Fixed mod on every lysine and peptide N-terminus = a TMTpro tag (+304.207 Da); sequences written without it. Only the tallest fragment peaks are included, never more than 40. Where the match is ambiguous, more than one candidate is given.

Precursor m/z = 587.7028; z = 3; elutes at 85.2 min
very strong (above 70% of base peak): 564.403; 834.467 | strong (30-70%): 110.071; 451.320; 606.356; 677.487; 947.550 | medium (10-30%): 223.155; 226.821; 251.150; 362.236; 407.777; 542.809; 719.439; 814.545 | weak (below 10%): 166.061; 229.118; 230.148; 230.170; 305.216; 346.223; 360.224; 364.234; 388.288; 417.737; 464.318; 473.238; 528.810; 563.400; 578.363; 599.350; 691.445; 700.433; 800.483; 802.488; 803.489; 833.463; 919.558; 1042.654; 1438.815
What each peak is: 110.071 is imm. H, 223.155 is int(LH-CO), 229.118 is int(ID), 251.150 is int(LH), 305.216 is cleaved tag, 362.236 is b1, 364.234 is int(LHL), 407.777 is y4 2+, 451.320 is y1, 464.318 is y5 2+, 473.238 is int(PFID), 542.809 is b7 2+, 564.403 is y2, 578.363 is a3, 599.350 is b8 2+, 606.356 is b3, 677.487 is y3, 691.445 is a4, 700.433 is y9 2+, 719.439 is b4, 814.545 is y4, 834.467 is b5, 919.558 is a6, 947.550 is b6, 1042.654 is y6
Top candidate: GPFIDLHLLK (secure, 99%)
Precursor mass error: +1.1 ppm

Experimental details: For digestion, trypsin was used. Acquired on Orbitrap Fusion Lumos.